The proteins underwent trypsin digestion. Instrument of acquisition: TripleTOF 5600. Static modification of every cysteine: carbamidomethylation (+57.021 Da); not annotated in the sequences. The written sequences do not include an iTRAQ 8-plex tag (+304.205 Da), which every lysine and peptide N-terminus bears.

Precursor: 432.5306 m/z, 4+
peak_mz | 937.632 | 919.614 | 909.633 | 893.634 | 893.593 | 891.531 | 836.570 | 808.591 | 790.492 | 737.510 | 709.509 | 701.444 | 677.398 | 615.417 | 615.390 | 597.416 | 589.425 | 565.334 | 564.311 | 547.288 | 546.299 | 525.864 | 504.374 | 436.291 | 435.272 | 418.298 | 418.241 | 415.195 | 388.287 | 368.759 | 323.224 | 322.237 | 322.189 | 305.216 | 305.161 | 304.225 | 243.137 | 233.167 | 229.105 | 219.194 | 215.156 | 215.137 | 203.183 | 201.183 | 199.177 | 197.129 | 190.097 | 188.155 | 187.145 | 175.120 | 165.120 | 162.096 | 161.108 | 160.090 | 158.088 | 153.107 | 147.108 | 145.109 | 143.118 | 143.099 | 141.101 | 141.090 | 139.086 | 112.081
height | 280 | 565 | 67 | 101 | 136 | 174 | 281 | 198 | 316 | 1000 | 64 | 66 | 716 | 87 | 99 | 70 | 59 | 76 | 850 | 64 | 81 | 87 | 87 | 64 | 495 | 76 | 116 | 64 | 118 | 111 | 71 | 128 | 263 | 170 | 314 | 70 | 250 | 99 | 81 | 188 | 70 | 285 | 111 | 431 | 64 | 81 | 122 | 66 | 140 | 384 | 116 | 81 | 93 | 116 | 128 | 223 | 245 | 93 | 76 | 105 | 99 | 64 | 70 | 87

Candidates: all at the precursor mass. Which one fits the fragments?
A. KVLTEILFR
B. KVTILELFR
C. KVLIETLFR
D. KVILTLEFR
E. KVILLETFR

KVTILELFR, choice B. Count of matched b and y ions: 8 for A, 11 for B, 6 for C, 6 for D and 5 for E.

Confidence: confident, 99%
Peaks accounted for: b1+ at 737.510, y4+ at 564.311, y5+ at 677.398, b3-H2O+ at 919.614, y3+ at 435.272, y1+ at 175.120, y6+ at 790.492, y2-NH3+ at 305.161, internal-TI at 215.137, b2+ at 836.570, b3+ at 937.632, y2+ at 322.189, a2+ at 808.591, y7+ at 891.531, internal-TI-CO at 187.145, y3-NH3+ at 418.241, b4++ at 525.864, internal-TI-H2O at 197.129, y4-H2O+ at 546.299, a3+ at 909.633, y4-NH3+ at 547.288, a1+ at 709.509